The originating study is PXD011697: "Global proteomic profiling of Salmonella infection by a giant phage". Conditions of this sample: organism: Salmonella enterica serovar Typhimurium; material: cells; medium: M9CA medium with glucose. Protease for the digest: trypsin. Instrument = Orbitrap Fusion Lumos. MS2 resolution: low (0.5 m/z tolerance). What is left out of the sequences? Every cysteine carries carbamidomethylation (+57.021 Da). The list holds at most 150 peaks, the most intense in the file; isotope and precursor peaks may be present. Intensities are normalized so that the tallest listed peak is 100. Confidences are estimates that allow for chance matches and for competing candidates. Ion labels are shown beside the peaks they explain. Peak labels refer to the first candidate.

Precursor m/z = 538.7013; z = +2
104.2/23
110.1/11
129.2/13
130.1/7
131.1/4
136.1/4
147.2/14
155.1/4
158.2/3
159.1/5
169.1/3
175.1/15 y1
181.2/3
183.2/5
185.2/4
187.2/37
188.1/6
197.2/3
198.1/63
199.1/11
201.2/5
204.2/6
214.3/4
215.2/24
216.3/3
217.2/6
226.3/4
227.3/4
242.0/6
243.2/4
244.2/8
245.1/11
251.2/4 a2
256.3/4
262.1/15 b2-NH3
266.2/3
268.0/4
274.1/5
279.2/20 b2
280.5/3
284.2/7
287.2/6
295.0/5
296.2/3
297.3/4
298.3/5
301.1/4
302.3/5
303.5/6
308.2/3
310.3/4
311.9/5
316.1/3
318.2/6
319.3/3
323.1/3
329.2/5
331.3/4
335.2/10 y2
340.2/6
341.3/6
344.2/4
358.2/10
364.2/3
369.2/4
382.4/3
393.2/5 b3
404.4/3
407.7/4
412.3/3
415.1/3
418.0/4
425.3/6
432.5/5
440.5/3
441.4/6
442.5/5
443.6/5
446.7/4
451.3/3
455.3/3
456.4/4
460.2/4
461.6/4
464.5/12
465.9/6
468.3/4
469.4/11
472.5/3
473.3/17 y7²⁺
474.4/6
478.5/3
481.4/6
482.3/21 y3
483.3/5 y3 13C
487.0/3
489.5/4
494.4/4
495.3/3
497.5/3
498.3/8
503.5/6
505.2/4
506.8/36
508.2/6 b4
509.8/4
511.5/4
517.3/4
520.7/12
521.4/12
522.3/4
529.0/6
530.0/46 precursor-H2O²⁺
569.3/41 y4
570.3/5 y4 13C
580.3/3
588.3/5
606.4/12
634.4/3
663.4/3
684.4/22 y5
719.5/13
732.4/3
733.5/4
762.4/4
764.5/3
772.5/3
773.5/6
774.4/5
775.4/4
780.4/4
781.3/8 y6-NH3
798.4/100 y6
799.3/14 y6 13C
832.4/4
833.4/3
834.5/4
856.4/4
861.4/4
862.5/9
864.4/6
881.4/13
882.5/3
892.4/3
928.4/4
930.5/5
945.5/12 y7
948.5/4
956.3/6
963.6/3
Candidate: MM(ox)NDSFCR
P(correct): 95%
PTMs: oxidation on M2
Elemental formula: C41H65N13O15S3
Theoretical neutral mass: 1075.3885 Da
Error: -0.4 ppm
Intensity explained: 31%
Observed mass: 1075.388 Da